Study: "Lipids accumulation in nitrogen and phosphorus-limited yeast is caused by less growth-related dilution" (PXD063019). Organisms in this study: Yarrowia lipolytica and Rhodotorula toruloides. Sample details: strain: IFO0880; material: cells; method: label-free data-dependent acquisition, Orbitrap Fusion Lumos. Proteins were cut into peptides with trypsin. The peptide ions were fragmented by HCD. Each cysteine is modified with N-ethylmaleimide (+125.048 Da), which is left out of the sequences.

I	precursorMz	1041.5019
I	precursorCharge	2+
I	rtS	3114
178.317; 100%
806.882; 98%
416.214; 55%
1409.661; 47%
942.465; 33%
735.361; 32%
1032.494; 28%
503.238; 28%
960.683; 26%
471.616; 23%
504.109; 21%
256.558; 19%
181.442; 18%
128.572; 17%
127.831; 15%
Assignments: y4 = 416.21 | y5 = 503.24 | y16^2 = 806.88 | parent-H2O^2 = 1032.49 | b13 = 1409.66
Peptide: LIQDPSMHSMPATGLSPDGK
Conf.: 60%
Measured neutral mass: 2080.989 Da